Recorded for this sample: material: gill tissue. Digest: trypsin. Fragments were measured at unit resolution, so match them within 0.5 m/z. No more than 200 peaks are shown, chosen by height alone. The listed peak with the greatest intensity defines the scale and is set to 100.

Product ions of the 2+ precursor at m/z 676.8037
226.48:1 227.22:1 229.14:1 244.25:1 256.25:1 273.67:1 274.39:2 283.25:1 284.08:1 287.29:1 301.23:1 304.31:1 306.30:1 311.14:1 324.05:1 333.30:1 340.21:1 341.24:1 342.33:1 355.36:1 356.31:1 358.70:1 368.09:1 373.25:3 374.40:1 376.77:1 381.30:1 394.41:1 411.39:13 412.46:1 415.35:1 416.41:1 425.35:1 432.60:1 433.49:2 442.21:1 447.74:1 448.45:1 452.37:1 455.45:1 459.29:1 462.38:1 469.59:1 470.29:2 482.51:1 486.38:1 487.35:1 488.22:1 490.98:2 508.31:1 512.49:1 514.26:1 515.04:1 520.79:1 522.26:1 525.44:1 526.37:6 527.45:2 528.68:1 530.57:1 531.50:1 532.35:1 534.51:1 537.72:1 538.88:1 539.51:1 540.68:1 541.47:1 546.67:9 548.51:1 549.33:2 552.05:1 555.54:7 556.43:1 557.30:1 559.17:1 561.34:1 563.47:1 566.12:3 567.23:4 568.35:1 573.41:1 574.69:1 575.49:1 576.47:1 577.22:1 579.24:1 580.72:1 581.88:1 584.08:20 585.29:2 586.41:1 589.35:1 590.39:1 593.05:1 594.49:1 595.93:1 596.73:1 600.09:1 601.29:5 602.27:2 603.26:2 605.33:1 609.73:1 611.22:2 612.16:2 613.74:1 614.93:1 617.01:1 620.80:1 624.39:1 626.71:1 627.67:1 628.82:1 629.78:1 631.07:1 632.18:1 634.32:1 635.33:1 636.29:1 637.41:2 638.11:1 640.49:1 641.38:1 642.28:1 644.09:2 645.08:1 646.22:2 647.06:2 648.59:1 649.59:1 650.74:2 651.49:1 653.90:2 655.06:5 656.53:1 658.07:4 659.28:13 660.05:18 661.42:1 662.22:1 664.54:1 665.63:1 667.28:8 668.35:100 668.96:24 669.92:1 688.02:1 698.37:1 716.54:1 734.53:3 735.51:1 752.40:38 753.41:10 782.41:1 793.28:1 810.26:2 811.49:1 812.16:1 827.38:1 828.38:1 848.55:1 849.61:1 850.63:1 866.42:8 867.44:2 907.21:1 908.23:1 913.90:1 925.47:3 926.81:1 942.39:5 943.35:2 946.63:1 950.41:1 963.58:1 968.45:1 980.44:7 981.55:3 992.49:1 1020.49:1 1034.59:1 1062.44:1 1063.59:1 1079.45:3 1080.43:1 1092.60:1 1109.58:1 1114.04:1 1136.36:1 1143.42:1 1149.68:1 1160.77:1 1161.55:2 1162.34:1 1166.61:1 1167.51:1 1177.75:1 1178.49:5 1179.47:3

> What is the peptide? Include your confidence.
WGENNPEDHVR - 0.99

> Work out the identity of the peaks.
y6 (752.40), y10^2 (584.08), y3 (411.39), y6 13C (753.41), y9-18^2 or y9-17^2 (546.67), y7 (866.42), y8 (980.44), y4 (526.37), b8 (942.39), b5 (601.29), b10 (1178.49), y6-18 (734.53), b9 (1079.45), b10 13C (1179.47), y8 13C (981.55), b8-17 (925.47), b3 (373.25), y8^2 (490.98), y7 13C (867.44), b7-17 (810.26), b8 13C (943.35), y4 13C (527.45), b5 13C (602.27), y3 13C (412.46), b9 13C (1080.43), y6-18 13C (735.51), b3 13C (374.40)

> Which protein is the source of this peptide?
AprA (aprA, A8JZM3, Bathymodiolus thermophilus), residues 67 to 77; it is shared, with other genes numbering 1.